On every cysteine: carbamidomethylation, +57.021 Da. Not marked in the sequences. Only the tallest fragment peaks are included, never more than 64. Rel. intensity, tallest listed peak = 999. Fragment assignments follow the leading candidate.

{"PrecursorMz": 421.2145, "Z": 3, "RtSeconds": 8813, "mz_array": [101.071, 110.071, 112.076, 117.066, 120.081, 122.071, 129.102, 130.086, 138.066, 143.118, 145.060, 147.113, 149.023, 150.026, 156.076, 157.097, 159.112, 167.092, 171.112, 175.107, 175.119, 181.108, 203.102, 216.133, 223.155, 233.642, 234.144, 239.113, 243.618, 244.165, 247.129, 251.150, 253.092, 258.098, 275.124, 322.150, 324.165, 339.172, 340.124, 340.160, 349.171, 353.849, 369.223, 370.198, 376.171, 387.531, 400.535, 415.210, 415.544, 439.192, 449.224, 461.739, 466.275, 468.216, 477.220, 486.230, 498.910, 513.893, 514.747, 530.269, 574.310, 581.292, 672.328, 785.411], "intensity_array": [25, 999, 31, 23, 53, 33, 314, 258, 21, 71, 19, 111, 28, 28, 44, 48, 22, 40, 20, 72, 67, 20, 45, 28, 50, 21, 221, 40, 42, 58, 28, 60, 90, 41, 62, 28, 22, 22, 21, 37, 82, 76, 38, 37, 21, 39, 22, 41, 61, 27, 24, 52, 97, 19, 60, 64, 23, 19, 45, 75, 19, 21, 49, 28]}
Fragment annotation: {"y1": 147.113, "y2": 234.144, "y3": 349.171, "y4": 486.230, "y4++": 243.618, "y6": 672.328, "y7": 785.411, "y8++": 461.739, "y9++": 530.269, "y9+++": 353.849, "y10+++": 387.531, "b2": 203.102, "b3": 340.160, "b4": 477.220, "b4++": 239.113, "b6++": 339.172, "b9++": 514.747, "y1-H2O": 129.102, "y1-NH3": 130.086, "y2-H2O": 216.133, "y4-H2O": 468.216, "b3-H2O": 322.150, "a2": 175.107, "a4": 449.224, "p-H2O+++": 415.210, "HI-CO internal": 223.155, "HH-CO internal": 247.129, "HI internal": 251.150, "HN[Deamidated] internal": 253.092, "HH internal": 275.124, "SVH internal": 324.165, "HN[Deamidated]S internal": 340.124, "THH internal": 376.171, "SVHN[Deamidated] internal": 439.192, "immonium H": 110.071, "p-H2O+++ isotope": 415.544}
Proposed peptide: TTHHISVHN[Deamidated]SK (prob. 0.99)
Modified residues: deamidation on N9
Theoretical neutral mass: 1260.6211 Da
Error: +0.5 ppm
Intensity explained: 77%
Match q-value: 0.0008
Residues whose order the peaks leave open: none

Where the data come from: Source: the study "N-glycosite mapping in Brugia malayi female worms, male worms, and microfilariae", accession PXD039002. Material from Brugia malayi was analysed. Enzymatic digestion was performed using trypsin. Data were collected on Q Exactive.